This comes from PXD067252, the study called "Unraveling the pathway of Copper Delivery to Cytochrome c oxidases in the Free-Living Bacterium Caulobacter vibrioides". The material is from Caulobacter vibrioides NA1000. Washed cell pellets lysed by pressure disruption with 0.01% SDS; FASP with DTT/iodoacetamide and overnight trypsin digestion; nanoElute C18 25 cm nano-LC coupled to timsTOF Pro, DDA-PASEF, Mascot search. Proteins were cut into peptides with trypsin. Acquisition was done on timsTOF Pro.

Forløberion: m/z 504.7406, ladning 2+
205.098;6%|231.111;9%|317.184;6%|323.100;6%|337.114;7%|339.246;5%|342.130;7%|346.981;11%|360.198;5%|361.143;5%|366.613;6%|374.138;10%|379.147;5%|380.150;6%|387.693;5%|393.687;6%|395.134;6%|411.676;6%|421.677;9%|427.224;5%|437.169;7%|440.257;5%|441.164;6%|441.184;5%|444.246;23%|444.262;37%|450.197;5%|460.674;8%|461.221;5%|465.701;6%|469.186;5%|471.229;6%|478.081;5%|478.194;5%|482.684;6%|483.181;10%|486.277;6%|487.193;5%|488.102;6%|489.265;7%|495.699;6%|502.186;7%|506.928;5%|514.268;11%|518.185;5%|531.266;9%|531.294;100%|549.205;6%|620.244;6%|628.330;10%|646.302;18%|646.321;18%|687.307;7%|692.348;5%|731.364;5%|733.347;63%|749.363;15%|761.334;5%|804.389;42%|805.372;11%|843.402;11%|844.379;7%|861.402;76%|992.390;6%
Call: FGASDSPTAR - almost certain, 99%
Calculated mass: 1007.4672 Da; Explained intensity: 52%; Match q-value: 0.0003; From protein: NADP-dependent malic enzyme (CCNA_02704, A0A0H3CCV7); Location: 635-644; Residues whose order the peaks leave open: P7-R10
Ions assigned:
205.098;6% b2|231.111;9% unknown|317.184;6% unknown|323.100;6% unknown|337.114;7% unknown|339.246;5% unknown|342.130;7% unknown|346.981;11% unknown|360.198;5% unknown|361.143;5% unknown|366.613;6% unknown|374.138;10% unknown|379.147;5% unknown|380.150;6% unknown|387.693;5% unknown|393.687;6% y8-H2O++|395.134;6% unknown|411.676;6% unknown|421.677;9% unknown|427.224;5% y4-NH3|437.169;7% unknown|440.257;5% unknown|441.164;6% unknown|441.184;5% unknown|444.246;23% unknown|444.262;37% y4|450.197;5% a5|460.674;8% unknown|461.221;5% unknown|465.701;6% unknown|469.186;5% unknown|471.229;6% unknown|478.081;5% unknown|478.194;5% b5|482.684;6% unknown|483.181;10% unknown|486.277;6% unknown|487.193;5% unknown|488.102;6% unknown|489.265;7% unknown|495.699;6% unknown|502.186;7% unknown|506.928;5% unknown|514.268;11% y5-NH3|518.185;5% unknown|531.266;9% unknown|531.294;100% y5|549.205;6% unknown|620.244;6% unknown|628.330;10% unknown|646.302;18% unknown|646.321;18% y6|687.307;7% unknown|692.348;5% unknown|731.364;5% unknown|733.347;63% y7|749.363;15% unknown|761.334;5% unknown|804.389;42% y8|805.372;11% unknown|843.402;11% y9-H2O|844.379;7% y9-NH3|861.402;76% y9|992.390;6% unknown